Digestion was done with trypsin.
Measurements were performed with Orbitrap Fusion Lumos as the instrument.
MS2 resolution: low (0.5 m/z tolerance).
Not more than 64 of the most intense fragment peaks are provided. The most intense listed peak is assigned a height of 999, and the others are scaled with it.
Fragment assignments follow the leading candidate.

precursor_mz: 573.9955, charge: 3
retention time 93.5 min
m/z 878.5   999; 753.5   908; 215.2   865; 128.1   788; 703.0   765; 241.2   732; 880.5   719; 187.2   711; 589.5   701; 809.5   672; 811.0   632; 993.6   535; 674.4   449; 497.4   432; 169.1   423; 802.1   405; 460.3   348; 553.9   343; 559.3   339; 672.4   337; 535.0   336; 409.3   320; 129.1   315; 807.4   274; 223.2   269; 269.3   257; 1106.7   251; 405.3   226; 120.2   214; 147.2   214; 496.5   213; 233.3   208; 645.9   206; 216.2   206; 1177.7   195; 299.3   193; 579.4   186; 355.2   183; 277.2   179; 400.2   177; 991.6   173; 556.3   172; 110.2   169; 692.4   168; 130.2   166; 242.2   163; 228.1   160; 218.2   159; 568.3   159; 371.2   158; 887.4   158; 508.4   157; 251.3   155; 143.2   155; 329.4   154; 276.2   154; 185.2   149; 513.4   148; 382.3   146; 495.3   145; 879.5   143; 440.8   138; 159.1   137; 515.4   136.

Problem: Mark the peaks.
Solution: 147.2 y1, 218.2 y2, 460.3 y4, 559.3 y5, 672.4 y6, 809.5 y7, 405.3 y7(2+), 880.5 y8, 440.8 y8(2+), 993.6 y9, 497.4 y9(2+), 1106.7 y10, 553.9 y10(2+), 1177.7 y11, 589.5 y11(2+), 645.9 y12(2+), 674.4 y13(2+), 703.0 y14(2+), 753.5 y15(2+), 811.0 y16(2+), 215.2 b2, 187.2 a2, 355.2 b8-H2O(2+) or b4-H2O, 568.3 prec-H2O(3+), 110.2 imm. H

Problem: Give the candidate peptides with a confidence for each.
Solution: VDTGGLALLAHLVNQAK
Confidence: 99%